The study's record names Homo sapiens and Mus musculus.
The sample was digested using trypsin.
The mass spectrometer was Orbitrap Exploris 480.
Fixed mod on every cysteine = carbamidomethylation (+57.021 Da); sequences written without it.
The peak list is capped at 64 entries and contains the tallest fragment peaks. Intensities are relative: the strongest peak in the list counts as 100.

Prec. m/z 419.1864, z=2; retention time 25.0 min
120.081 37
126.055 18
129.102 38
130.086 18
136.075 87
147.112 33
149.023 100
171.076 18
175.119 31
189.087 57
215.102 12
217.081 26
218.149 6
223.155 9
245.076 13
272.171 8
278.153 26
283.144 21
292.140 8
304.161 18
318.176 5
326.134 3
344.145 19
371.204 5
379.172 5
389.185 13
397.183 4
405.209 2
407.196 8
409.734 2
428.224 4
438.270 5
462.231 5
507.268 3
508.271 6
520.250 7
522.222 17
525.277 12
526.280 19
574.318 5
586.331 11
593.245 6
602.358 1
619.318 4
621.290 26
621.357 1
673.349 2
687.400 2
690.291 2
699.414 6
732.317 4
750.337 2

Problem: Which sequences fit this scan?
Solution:
* SEVDEMK | 99%

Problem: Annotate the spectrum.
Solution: 129.102 y1-H2O, 130.086 y1-NH3, 147.112 y1, 189.087 a2, 217.081 b2, 278.153 y2, 326.134 int(EVD-H2O), 344.145 int(EVD), 389.185 y3-H2O, 407.196 y3, 522.222 y4, 621.290 y5, 732.317 y6-H2O, 750.337 y6